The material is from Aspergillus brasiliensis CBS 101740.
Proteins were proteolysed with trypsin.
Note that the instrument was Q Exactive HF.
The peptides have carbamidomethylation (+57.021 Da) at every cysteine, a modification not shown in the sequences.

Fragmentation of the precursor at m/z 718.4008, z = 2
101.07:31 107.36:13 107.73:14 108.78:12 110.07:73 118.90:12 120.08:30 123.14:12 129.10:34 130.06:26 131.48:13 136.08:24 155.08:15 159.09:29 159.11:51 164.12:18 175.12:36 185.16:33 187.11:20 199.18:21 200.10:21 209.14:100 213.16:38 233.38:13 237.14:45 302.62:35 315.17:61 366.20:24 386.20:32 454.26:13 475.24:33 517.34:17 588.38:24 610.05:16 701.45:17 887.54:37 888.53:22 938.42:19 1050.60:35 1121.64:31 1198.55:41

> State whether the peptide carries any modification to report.
The answer is no.

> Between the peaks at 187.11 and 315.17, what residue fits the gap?
It works out to 128.06, which fits glutamine (Q) (residue mass 128.06).

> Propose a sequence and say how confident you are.
1. SVQAYWLASAVLK (prob. 99%)

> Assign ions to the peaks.
m/z 101.07: immonium Q
m/z 129.10: y(1)-H2O
m/z 136.08: immonium Y
m/z 159.09: immonium W
m/z 159.11: a(2)
m/z 187.11: b(2)
m/z 315.17: b(3)
m/z 386.20: b(4)
m/z 517.34: y(5)
m/z 588.38: y(6)
m/z 701.45: y(7)
m/z 887.54: y(8)
m/z 1050.60: y(9)
m/z 1121.64: y(10)

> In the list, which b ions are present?
b2, b3 and b4.

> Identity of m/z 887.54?
The m/z 887.54 peak is y(8), meaning the last 8 residues (WLASAVLK), charge 1+.

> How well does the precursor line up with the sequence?
Computed m/z 718.4008, giving 0.0 ppm error.